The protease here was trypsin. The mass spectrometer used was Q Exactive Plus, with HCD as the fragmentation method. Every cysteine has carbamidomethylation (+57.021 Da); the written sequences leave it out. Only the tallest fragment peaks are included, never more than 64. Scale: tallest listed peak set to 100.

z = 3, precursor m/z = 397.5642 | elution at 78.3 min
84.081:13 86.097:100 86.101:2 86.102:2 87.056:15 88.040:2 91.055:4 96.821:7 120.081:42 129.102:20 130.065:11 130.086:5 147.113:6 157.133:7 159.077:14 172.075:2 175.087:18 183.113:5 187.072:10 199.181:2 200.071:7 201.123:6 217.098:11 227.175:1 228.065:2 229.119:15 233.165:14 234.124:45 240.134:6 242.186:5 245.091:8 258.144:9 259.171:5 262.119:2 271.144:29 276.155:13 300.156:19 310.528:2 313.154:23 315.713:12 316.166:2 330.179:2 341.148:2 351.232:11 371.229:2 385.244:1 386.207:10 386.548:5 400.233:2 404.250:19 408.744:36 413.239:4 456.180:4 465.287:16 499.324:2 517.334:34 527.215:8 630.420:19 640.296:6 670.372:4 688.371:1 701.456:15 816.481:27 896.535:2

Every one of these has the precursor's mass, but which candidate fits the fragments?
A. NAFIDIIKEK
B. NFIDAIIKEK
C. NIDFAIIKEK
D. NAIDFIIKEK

B; NFIDAIIKEK. b and y ions that find a matching peak: 7 for A, 13 for B, 9 for C and 7 for D.

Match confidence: 0.99
Assignments: 84.081 [imm. K-NH3]; 86.097 [imm. L/I]; 87.056 [a1]; 88.040 [imm. D]; 120.081 [imm. F]; 129.102 [y1-H2O]; 130.086 [y1-NH3]; 147.113 [y1]; 159.077 [internal DA-CO]; 187.072 [internal DA]; 199.181 [internal II-CO]; 201.123 [internal ID-CO]; 227.175 [internal II]; 229.119 [internal ID]; 234.124 [a2]; 242.186 [internal IK]; 245.091 [b2-NH3]; 258.144 [y2-H2O]; 259.171 [y4 2+]; 262.119 [b2]; 276.155 [y2]; 300.156 [internal IDA]; 310.528 [y8 3+]; 315.713 [y5 2+]; 351.232 [y6 2+]; 371.229 [internal IKE]; 400.233 [y7-NH3 2+]; 404.250 [y3]; 408.744 [y7 2+]; 413.239 [internal IDAI]; 465.287 [y8 2+]; 499.324 [y4-H2O]; 517.334 [y4]; 630.420 [y5]; 701.456 [y6]; 816.481 [y7]